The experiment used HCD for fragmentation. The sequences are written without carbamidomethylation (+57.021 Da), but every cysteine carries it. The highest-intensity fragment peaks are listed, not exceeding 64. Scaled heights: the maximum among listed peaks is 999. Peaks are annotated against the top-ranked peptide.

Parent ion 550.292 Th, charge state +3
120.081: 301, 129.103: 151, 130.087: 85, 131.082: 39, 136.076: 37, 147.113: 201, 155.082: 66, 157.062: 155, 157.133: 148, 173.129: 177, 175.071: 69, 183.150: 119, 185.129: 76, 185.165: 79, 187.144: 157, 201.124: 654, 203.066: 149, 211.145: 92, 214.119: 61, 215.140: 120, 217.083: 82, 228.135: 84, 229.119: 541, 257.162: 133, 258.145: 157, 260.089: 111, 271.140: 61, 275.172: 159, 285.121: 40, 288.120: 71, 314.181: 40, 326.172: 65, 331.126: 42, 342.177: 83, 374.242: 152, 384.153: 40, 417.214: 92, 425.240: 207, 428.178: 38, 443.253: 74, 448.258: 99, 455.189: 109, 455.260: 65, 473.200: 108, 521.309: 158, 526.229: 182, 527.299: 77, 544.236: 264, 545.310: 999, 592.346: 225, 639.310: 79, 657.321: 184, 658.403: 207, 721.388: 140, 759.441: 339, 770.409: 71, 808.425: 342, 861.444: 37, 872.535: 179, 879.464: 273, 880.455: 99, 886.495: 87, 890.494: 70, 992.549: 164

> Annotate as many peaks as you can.
147.113 y1 | 275.172 y2 | 374.242 y3 | 521.309 y4 | 592.346 y5 | 721.388 y6 | 808.425 y7 | 879.464 y8 | 992.549 y9 | 203.066 b2 | 260.089 b3 | 331.126 b4 | 473.200 b6 | 544.236 b7 | 657.321 b8 | 770.409 b9 | 129.103 y1-H2O | 130.087 y1-NH3 | 257.162 y2-H2O | 258.145 y2-NH3 | 861.444 y8-H2O | 384.153 b5-H2O | 455.189 b6-H2O | 526.229 b7-H2O | 639.310 b8-H2O | 175.071 a2 | 214.119 AAA internal | 271.140 GAAA internal | 288.120 ASE internal | 120.081 imm(F)

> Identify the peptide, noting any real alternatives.
- SDGAAAAILASEAFVQK 99%
Probably mixed in: DLLTIPPGFK (2+), giving 229.119 b2 | 443.253 b4 | 448.258 y4 | 545.310 y5 | 759.441 y7